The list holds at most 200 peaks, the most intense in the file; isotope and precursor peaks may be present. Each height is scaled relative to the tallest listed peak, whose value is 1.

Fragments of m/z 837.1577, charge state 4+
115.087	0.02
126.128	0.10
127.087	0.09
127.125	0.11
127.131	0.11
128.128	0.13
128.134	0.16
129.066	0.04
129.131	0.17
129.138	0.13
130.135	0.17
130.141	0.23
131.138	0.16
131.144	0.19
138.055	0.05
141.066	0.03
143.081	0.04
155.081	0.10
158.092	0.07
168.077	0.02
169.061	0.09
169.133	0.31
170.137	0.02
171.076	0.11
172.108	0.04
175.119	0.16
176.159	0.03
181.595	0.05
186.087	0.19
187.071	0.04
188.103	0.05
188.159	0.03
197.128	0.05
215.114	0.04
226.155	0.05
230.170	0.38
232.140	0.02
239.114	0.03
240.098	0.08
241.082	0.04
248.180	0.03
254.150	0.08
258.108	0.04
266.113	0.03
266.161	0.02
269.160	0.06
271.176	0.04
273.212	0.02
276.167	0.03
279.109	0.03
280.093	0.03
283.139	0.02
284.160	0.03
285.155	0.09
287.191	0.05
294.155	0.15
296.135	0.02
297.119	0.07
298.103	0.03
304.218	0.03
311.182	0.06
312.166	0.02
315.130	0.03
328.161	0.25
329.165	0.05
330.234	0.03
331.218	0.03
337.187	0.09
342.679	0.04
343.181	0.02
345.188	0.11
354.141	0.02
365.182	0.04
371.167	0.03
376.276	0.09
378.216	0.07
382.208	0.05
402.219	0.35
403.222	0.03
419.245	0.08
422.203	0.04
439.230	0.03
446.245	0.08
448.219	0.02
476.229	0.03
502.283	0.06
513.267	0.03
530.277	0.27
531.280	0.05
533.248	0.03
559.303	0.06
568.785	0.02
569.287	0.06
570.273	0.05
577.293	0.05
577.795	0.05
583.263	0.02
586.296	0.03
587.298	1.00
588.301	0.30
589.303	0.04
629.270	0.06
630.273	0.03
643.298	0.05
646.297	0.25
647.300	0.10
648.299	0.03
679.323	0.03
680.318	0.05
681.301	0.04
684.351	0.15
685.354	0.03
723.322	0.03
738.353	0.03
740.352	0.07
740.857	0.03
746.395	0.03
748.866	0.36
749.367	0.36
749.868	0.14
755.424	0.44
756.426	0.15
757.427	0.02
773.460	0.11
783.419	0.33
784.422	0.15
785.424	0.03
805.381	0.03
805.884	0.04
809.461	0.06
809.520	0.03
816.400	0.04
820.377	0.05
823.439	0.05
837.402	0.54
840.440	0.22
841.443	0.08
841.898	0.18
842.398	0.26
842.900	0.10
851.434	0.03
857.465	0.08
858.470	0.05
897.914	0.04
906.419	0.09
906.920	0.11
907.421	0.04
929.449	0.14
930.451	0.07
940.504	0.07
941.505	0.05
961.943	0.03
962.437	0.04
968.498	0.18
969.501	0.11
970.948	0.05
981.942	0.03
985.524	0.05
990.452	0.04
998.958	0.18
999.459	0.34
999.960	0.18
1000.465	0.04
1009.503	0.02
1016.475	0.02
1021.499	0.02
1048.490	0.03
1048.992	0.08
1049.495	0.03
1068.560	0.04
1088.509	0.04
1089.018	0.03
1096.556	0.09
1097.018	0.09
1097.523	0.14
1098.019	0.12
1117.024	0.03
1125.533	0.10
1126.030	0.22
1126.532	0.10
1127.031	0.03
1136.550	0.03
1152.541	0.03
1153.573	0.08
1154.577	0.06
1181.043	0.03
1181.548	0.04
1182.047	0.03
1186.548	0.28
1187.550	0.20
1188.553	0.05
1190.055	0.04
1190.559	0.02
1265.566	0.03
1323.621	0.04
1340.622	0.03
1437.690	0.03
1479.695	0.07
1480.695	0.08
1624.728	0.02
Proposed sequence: [TMT6plex]-GDQGPVGQQGPVGQEGEPGRP[Oxidation]GSP[Oxidation]GLP[Oxidation]GMP[Oxidation]GR [low]; [TMT6plex]-GDQGPVGQQGPVGQEGEPGRP[Oxidation]GSP[Oxidation]GLPGM[Oxidation]P[Oxidation]GR [very low]
These differ only in where the modification sits.
Neutral mass: 3344.602 Da
Peak annotations under the best match: b4 587.298, a6 755.424, intact tag 230.170, y15²⁺ 748.866, y15²⁺ iso1 749.367, b2 402.219, y10-NH3 999.459, b6 783.419, internal PV-CO 169.133, b4 iso1 588.301, y12 1186.548, b3 530.277, y17²⁺ iso1 842.398, y6 646.297, y3-NH3 328.161, reporter ion 130.141, y23²⁺ iso1 1126.030, b7 840.440, y12 iso1 1187.550, reporter ion 131.144, internal QG 186.087, b8 968.498, y20²⁺ 998.958, y17²⁺ 841.898, reporter ion 129.131, reporter ion 130.135, y1 175.119, reporter ion 131.138, reporter ion 128.134, b5 684.351, a6 iso1 756.426, b6 iso1 784.422, y9 929.449, y15²⁺ iso2 749.868, y22²⁺ iso1 1097.523, reporter ion 129.138, reporter ion 128.128, y22²⁺ iso2 1098.019, internal P[Oxidation]G 171.076, y18²⁺ iso1 906.920, reporter ion 127.125, y3 345.188, reporter ion 127.131, b8 iso1 969.501, y6 iso1 647.300, internal GP 155.081, y23²⁺ 1125.533, reporter ion 126.128, y17²⁺ iso2 842.900, y23²⁺ iso2 1126.532, y18²⁺ 906.419, y22²⁺ 1097.018, b9 1096.556, internal VGQ 285.155, internal GP-CO 127.087, internal EG-H2O 169.061, y15-NH3 iso1 1480.695, internal GPV 254.150, b7 iso1 841.443, internal QE-H2O 240.098, b10 1153.573, y21²⁺ iso1 1048.992, y9 iso1 930.451, a8 940.504, y1-NH3 158.092, y15-NH3²⁺ 740.352, y15-NH3 1479.695, internal GQE-H2O 297.119, a4 559.303, y6-NH3 629.270, a3 502.283, internal PGR 311.182, b10 iso1 1154.577, b4-H2O 569.287, b3 iso1 531.280, b1 287.191, internal PV 197.128, a8 iso1 941.505, b4-NH3 570.273, internal QGPV 382.208, y3-NH3 iso1 329.165, y12 iso2 1188.553, y8 816.400, y20-NH3²⁺ 990.452, internal EG 187.071, y10-NH3 iso1 1000.465, y19-NH3²⁺ iso1 962.437, y24-NH3²⁺ iso1 1181.548, internal P[Oxidation]G-CO 143.081, y2-NH3 215.114, y18²⁺ iso2 907.421, y18-NH3²⁺ 897.914, a9 1068.560, internal QE 258.108, b4 iso2 589.303, y22-NH3²⁺ 1088.509, y21²⁺ iso2 1049.495, y24-NH3²⁺ iso2 1182.047, y19-NH3²⁺ 961.943, y23-NH3²⁺ 1117.024, internal GQE 315.130, b2 iso1 403.222, y6 iso2 648.299, y21²⁺ 1048.490, b5 iso1 685.354, y15-NH3²⁺ iso1 740.857, internal P[Oxidation]GL 284.160, y23²⁺ iso3 1127.031, y5 533.248, b6 iso2 785.424, b10-NH3 1136.550, y24-NH3²⁺ 1181.043, y4 476.229, y22-NH3²⁺ iso1 1089.018, y6-NH3 iso1 630.273, internal GQQG 371.167, a6 iso2 757.427, y10 1016.475, internal PV-CO iso1 170.137, internal QGP 283.139, y13³⁺ 448.219, y2 232.140

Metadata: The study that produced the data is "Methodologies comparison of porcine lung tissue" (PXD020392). The sample under study is from Sus scrofa domesticus. The sample: material: lung tissue; tmt mix: control and hydrogen sulfide inhalation lung samples; fraction: fraction 4. The protein sample was treated with trypsin for digestion. Setup: Orbitrap Fusion Lumos, HCD.